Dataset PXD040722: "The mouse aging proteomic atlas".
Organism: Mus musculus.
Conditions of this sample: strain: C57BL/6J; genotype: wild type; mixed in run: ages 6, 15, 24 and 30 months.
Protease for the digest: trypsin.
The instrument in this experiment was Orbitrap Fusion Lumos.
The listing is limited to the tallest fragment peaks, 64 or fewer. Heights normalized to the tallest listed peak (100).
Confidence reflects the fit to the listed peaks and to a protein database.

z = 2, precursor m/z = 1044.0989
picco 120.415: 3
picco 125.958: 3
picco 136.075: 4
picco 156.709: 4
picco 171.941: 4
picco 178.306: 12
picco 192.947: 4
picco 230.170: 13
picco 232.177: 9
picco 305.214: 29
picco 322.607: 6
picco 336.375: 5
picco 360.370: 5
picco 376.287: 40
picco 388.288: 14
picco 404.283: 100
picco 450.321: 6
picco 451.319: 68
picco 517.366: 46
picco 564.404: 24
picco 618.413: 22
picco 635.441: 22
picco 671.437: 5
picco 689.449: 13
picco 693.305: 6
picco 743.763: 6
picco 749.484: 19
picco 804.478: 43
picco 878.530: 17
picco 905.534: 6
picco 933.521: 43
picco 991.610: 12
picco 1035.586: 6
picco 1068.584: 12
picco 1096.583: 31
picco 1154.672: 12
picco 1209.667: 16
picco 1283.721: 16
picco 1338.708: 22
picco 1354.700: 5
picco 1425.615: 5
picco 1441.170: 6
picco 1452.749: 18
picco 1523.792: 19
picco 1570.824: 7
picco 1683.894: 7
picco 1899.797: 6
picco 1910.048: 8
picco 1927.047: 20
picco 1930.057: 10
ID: (tmtpro)-VITADEYLENALK(tmtpro) (firm)
Molecular formula: C82[13C]14H157N17[15N]4O29; Error: +1.2 ppm; Share of listed intensity explained: 80%; Cleavages seen: 12 of 12; Protein match: Guanylate-binding protein 7 (Gbp7, Q91Z40); Position in protein: 193-205; Organism: Mus musculus
Fragment matches:
picco 120.415: 3 ?
picco 125.958: 3 ?
picco 136.075: 4 immonium Y
picco 156.709: 4 ?
picco 171.941: 4 ?
picco 178.306: 12 ?
picco 192.947: 4 ?
picco 230.170: 13 ?
picco 232.177: 9 ?
picco 305.214: 29 cleaved tag
picco 322.607: 6 ?
picco 336.375: 5 ?
picco 360.370: 5 ?
picco 376.287: 40 a1
picco 388.288: 14 ?
picco 404.283: 100 b1
picco 450.321: 6 ?
picco 451.319: 68 y1
picco 517.366: 46 b2
picco 564.404: 24 y2
picco 618.413: 22 b3
picco 635.441: 22 y3
picco 671.437: 5 b4-H2O
picco 689.449: 13 b4
picco 693.305: 6 ?
picco 743.763: 6 ?
picco 749.484: 19 y4
picco 804.478: 43 b5
picco 878.530: 17 y5
picco 905.534: 6 ?
picco 933.521: 43 b6
picco 991.610: 12 y6
picco 1035.586: 6 parent-NH3²⁺
picco 1068.584: 12 a7
picco 1096.583: 31 b7
picco 1154.672: 12 y7
picco 1209.667: 16 b8
picco 1283.721: 16 y8
picco 1338.708: 22 b9
picco 1354.700: 5 ?
picco 1425.615: 5 ?
picco 1441.170: 6 ?
picco 1452.749: 18 b10
picco 1523.792: 19 b11
picco 1570.824: 7 y11
picco 1683.894: 7 ?
picco 1899.797: 6 ?
picco 1910.048: 8 ?
picco 1927.047: 20 ?
picco 1930.057: 10 ?